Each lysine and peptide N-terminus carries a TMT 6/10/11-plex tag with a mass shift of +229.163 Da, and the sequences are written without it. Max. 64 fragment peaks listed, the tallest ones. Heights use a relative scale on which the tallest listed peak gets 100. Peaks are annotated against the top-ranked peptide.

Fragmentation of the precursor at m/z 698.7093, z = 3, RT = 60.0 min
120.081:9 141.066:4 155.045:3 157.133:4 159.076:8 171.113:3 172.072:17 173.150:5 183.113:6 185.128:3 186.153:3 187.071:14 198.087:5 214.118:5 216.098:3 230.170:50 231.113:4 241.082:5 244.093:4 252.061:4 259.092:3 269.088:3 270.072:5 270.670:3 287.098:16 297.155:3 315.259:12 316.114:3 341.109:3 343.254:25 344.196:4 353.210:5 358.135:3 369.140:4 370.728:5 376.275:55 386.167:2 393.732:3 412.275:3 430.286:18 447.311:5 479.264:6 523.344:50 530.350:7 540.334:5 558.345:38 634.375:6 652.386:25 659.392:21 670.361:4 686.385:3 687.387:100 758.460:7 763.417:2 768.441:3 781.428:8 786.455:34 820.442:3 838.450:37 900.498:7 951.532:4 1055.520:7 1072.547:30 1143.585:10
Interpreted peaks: y_1 376.28, y_2 523.34, y_3 652.39, y_4 781.43, y_5 838.45, y_6 951.53, b_1 343.25, b_2 430.29, b_3 558.35, b_4 687.39, b_5 786.46, b_6 900.50, b_8 1072.55, b_9 1143.59, y_3-H2O 634.38, y_4-H2O 763.42, y_5-H2O 820.44, b_2-H2O 412.28, b_3-H2O 540.33, b_4-NH3 670.36, b_5-H2O 768.44, b_8-NH3 1055.52, a_1 315.26, a_3 530.35, a_4 659.39, a_5 758.46, int(AL-CO) 157.13, int(DA-CO) 159.08, int(LG) 171.11, int(NG) 172.07, int(AL) 185.13, int(DA) 187.07, int(SQ-H2O) 198.09, int(VN) 214.12, int(SQ) 216.10, int(EE-H2O) 241.08, int(GDA) 244.09, int(EE) 259.09, int(NGD) 287.10, int(GEE) 316.11, int(NGDA) 358.14, int(VNGD) 386.17, Imm-F 120.08, cleaved tag 230.17
Top hit: ISQEVNGDALGEEFK
Reliability: firm, 99%
Other possibilities: -
Formula: C86[13C]8H150N20[15N]2O31
Calculated monoisotopic mass: 2093.1046 Da
Mass error: +0.7 ppm
Explained intensity: 89%
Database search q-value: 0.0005
Precursor neutral mass: 2093.106 Da

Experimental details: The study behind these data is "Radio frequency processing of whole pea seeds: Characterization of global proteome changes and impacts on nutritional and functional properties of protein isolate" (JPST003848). Source organism: Lathyrus oleraceus subsp. oleraceus. Yellow pea seeds were treated with radio frequency processing and the protein isolate was analysed by TMT-labelled global proteomics. Runs are fractions of two TMT plexes; the mixed conditions are labelled within each run. Sample conditions: material: seed protein isolate. Digestion protease: trypsin. Fragment spectra were generated by HCD and measured on Q Exactive.